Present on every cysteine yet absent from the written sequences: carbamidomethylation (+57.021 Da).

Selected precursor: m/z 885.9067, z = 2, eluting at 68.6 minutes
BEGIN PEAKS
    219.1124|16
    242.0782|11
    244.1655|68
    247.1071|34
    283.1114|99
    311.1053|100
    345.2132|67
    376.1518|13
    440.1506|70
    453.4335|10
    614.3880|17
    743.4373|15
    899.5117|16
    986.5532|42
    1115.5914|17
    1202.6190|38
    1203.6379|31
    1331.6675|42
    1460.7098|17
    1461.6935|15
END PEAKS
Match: M[Oxidation]YEESESGVEGLVTPK
Estimated probability: 0.99
Mods: oxidation on M1; Calculated monoisotopic mass: 1769.8029 Da; Order not fixed by the main ion series: M1-Y2, G8-V9, G11-V13, P15-K16
Peak identities: [(244.17, "y2"), (247.11, "b2-CH4SO"), (283.11, "a2"), (311.11, "b2"), (345.21, "y3"), (376.15, "b3-CH4SO"), (440.15, "b3"), (614.39, "y6"), (743.44, "y7"), (899.51, "y9"), (986.55, "y10"), (1115.59, "y11"), (1202.62, "y12"), (1331.67, "y13"), (1460.71, "y14")]

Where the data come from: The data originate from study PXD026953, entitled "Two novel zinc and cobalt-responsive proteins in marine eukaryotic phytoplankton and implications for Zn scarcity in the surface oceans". Conditions of this sample: organism: Thalassiosira pseudonana; strain: CCMP1335; material: whole cells; treatment: cobalt added (no zinc); time: log phase; medium: EDTA-buffered trace metal seawater medium. Digestion: trypsin. Instrument for these spectra: Q Exactive.